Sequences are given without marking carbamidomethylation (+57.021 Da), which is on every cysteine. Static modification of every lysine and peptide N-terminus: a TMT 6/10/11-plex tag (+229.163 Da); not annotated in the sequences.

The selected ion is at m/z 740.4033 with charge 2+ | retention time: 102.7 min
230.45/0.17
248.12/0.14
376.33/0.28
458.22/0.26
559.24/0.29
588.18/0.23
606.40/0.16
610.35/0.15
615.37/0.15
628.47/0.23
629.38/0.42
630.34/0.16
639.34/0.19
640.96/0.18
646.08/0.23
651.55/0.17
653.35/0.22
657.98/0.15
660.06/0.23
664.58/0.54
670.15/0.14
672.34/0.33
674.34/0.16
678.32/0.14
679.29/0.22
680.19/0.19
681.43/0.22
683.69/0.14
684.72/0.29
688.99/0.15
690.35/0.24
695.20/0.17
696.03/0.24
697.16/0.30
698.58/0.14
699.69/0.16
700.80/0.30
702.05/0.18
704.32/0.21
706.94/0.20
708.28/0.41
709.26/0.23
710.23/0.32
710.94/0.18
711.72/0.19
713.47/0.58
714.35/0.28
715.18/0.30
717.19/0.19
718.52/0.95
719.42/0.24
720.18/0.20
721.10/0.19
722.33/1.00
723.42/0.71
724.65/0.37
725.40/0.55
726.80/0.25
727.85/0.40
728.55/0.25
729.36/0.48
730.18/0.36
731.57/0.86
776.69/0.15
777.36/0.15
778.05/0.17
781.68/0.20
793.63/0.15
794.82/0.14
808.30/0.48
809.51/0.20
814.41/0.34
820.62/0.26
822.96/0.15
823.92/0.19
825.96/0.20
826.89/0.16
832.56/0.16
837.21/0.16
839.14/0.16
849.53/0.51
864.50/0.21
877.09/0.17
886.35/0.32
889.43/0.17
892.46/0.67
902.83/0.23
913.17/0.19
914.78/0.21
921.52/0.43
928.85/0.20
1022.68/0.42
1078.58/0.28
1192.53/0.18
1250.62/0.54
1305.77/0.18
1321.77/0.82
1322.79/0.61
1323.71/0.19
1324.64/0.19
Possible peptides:
1) PMTLGYWNIR, highly likely, 90%
Formula: C66[13C]4H107N16[15N]O16S | Mass error: +0.9 ppm | Protein's organism: Homo sapiens | Neutral mass: 1478.792 Da
Fragment assignments: 376.33 y_5^2+, 458.22 b_2, 559.24 b_3, 588.18 y_4, 672.34 b_4, 729.36 b_5, 731.57 p-H2O^2+, 808.30 y_6, 892.46 b_6, 921.52 y_7, 1022.68 y_8, 1078.58 b_7, 1192.53 b_8, 1305.77 b_9

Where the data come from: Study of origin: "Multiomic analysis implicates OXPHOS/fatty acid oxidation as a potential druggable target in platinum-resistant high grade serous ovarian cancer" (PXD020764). This one is from Homo sapiens. Experimental condition: material: cells; health: high grade serous ovarian cancer; extract: acetyl-lysine peptide enrichment (acetylome); multiplexed conditions: cell line pairs (platinum-sensitive and resistant), carboplatin 8 h, 24 h or vehicle, plus bridge channel. Digest: trypsin. Measured on Orbitrap Fusion (CID). The fragment scans are low resolution (about ±0.5 m/z).